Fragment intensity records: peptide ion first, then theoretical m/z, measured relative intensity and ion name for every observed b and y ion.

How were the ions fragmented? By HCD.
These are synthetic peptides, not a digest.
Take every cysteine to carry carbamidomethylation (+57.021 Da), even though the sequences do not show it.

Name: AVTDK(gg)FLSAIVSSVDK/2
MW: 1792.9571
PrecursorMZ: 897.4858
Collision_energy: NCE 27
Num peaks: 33
147.113 7 y1
171.113 15 b2
262.140 18 y2
272.160 7 b3
361.208 7 y3
387.187 6 b4
448.240 17 y4
535.272 51 y5
580.819 2 b10 2+
629.325 28 b5
634.341 39 y6
704.396 34 y12 2+
747.425 26 y7
761.909 26 y13 2+
776.394 28 b6
812.433 100 y14 2+
818.462 34 y8
861.967 6 y15 2+
889.478 34 b7
905.494 96 y9
976.510 12 b8
1018.578 75 y10
1047.547 11 b9
1160.631 16 b10
1165.646 78 y11
1259.699 15 b11
1346.731 4 b12
1407.784 12 y12
1433.763 2 b13
1522.811 9 y13
1532.832 2 b14
1623.859 8 y14
1647.859 2 b15

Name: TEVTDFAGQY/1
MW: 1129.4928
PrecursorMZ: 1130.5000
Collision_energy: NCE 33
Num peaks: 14
182.081 2 y1
231.098 100 b2
310.140 11 y2
330.166 55 b3
367.161 11 y3
431.214 22 b4
438.198 6 y4
546.241 45 b5
585.267 11 y5
693.309 25 b6
764.346 16 b7
801.341 2 y7
821.368 5 b8
949.426 3 b9

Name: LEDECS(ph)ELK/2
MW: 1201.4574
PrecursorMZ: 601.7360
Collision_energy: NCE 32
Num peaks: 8
147.113 80 y1
243.134 100 b2
260.197 38 y2
358.161 25 b3
716.268 19 y5
845.311 17 y6
960.338 97 y7
1089.381 30 y8

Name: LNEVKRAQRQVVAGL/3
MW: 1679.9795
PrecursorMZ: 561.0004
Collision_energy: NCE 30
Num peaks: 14
132.102 26 y1
189.123 36 y2
228.134 23 b2
260.160 8 y3
357.177 9 b3
549.331 9 y10 2+
613.378 19 y11 2+
661.886 17 b11 2+
662.912 32 y12 2+
711.420 42 b12 2+
727.434 87 y13 2+
746.939 51 b13 2+
775.450 66 b14 2+
784.455 100 y14 2+

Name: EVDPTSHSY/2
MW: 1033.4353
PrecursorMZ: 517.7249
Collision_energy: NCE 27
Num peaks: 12
182.081 4 y1
229.118 15 b2
269.113 5 y2
344.145 4 b3
346.156 100 y6 2+
403.669 25 y7 2+
406.172 10 y3
493.204 16 y4
594.252 22 y5
691.305 97 y6
806.332 62 y7
905.400 2 y8